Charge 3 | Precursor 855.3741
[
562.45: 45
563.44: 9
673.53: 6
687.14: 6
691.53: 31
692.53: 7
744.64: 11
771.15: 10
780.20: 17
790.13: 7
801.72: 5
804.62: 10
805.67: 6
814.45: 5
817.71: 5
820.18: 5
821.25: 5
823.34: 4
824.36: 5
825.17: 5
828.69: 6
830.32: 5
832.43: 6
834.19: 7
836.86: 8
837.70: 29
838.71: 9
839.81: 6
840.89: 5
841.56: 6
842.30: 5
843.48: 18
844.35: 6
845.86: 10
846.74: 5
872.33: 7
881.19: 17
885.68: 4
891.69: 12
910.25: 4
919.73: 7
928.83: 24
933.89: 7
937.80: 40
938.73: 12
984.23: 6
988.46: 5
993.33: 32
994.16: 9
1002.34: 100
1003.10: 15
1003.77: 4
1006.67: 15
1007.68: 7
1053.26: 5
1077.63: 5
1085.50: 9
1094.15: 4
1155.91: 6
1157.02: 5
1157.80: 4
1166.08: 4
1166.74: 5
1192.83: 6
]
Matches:
* DMTHPEGGIFSAEDADSLEPSGSSK 99%
Mods: none; Monoisotopic mass: 2563.1020 Da; Precursor mass error: -0.6 ppm; Bond coverage: 8 of 24; Measured neutral mass: 2563.100 Da; Order not shown by the fragments: D1-E13, P20-S21, G22-K25
Annotated peaks: 1002.34 is b19^2+; 562.45 is y6; 937.80 is b18^2+; 993.33 is b19-H2O^2+; 691.53 is y7; 837.70 is b16^2+; 928.83 is b18-H2O^2+; 881.19 is b17^2+; 780.20 is b15^2+; 1006.67 is y10; 891.69 is y9; 744.64 is b14^2+; 804.62 is y8; 771.15 is b15-H2O^2+; 563.44 is y6 isotope; 692.53 is y7 isotope; 1007.68 is y10 isotope; 1192.83 is y12; 805.67 is y8 isotope; 673.53 is y7-H2O; 1077.63 is y11; 1094.15 is b21^2+

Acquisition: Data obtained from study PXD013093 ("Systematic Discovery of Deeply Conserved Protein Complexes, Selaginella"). The analysed material came from Selaginella moellendorffii. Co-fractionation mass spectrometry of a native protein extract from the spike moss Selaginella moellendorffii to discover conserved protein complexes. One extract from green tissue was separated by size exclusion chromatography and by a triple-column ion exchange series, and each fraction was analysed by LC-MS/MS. Sample conditions: run type: fraction series; material: green tissue; extract: native protein extract, size exclusion chromatography; fraction: SEC fraction 23. Protein digestion was performed with trypsin. Instrument | Orbitrap Fusion Lumos. Fragments were measured at unit resolution, so match them within 0.5 m/z.